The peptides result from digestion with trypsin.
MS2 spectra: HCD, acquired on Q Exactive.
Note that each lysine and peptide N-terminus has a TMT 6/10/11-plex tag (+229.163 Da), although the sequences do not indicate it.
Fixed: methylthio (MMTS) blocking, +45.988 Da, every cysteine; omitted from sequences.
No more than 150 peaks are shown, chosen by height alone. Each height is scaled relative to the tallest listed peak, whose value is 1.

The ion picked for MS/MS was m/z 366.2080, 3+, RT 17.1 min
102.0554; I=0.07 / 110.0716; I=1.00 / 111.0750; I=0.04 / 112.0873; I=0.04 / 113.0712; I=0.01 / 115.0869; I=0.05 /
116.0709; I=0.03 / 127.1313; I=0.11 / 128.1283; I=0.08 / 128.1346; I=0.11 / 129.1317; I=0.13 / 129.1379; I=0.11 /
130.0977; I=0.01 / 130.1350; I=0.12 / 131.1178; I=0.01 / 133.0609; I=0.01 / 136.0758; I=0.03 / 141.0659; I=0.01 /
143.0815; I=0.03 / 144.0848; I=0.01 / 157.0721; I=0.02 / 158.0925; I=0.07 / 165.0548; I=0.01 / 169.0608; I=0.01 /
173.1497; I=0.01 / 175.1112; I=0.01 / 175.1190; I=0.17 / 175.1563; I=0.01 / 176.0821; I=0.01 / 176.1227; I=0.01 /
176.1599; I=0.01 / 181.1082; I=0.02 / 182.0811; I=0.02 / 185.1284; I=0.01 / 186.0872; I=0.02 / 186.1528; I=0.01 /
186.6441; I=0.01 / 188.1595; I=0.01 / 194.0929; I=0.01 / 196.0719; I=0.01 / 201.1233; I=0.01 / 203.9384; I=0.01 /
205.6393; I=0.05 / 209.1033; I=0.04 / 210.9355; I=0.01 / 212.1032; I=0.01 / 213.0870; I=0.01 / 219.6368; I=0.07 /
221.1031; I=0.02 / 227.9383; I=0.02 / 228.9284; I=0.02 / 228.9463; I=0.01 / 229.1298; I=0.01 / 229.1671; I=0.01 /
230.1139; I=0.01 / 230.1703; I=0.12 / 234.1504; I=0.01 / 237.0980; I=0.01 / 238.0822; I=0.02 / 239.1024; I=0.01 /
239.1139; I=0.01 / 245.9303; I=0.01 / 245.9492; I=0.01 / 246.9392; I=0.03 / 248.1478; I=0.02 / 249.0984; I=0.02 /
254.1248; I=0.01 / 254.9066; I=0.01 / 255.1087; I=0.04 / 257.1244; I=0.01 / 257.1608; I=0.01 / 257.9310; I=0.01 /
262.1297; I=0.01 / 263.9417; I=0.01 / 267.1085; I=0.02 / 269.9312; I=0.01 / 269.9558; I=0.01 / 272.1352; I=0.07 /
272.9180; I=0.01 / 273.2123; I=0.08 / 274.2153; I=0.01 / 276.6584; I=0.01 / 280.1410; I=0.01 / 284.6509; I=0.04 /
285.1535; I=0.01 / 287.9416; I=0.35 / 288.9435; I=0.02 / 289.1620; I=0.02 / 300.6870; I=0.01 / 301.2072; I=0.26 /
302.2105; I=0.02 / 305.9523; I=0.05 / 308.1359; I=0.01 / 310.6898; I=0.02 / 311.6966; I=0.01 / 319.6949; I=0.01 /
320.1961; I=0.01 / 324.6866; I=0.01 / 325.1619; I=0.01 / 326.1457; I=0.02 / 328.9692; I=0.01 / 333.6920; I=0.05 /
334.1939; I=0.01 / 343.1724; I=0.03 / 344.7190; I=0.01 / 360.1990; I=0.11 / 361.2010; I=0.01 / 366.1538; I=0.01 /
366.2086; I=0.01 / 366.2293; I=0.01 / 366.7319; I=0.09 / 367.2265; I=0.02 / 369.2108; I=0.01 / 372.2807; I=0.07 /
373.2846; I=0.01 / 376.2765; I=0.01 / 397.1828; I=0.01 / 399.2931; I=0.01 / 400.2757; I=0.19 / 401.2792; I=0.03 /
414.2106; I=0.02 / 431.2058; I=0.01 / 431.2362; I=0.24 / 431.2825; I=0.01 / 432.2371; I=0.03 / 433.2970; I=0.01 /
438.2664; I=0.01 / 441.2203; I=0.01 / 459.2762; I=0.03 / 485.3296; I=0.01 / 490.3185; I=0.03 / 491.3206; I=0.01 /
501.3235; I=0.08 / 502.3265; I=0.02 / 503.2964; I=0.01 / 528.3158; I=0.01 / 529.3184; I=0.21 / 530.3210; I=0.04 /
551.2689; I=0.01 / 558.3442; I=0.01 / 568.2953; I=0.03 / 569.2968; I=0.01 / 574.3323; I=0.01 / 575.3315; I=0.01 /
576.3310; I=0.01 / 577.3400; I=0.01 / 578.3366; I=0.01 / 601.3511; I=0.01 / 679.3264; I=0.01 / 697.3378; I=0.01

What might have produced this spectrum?
- AVEHAANR (high)

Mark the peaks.
immonium E 102.0554
immonium H 110.0716
immonium H M+1 111.0750
immonium R-NH3 112.0873
int(AA-CO) 115.0869
tag reporter 127.1313
tag reporter 128.1283
tag reporter 128.1346
tag reporter 129.1317
tag reporter 129.1379
tag reporter 130.1350
int(AA) 143.0815
int(AA) M+1 144.0848
y1-NH3 158.0925
y1 175.1190
y1 M+1 176.1227
int(HA-CO) 181.1082
int(AN) 186.0872
int(HA) 209.1033
intact tag 230.1703
int(EH-CO) 239.1139
int(EH-H2O) 249.0984
int(AAN) 257.1244
int(EH) 267.1085
y2-NH3 272.1352
a1 273.2123
a1 M+1 274.2153
int(HAA) 280.1410
y5++ 284.6509
y5++ M+1 285.1535
y2 289.1620
b1 301.2072
b1 M+1 302.2105
b4-H2O++ 324.6866
b4++ 333.6920
b4++ M+1 334.1939
y3-NH3 343.1724
y3 360.1990
y3 M+1 361.2010
prec+++ 366.2086
b5++ 369.2108
a2 372.2807
a2 M+1 373.2846
b2 400.2757
b2 M+1 401.2792
y4-NH3 414.2106
y4 431.2362
y4 M+1 432.2371
a3 501.3235
a3 M+1 502.3265
b3 529.3184
b3 M+1 530.3210
y5-NH3 551.2689
y5 568.2953
y5 M+1 569.2968
y6-H2O 679.3264
y6 697.3378

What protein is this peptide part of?
Very long-chain specific acyl-CoA dehydrogenase, mitochondrial (ACADVL, G1SS41), residues 358 to 365.

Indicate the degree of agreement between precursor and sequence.
The error is +3.1 ppm relative to the theoretical m/z of 366.2069.

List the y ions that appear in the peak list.
y1, y2, y3, y4, y5 and y6.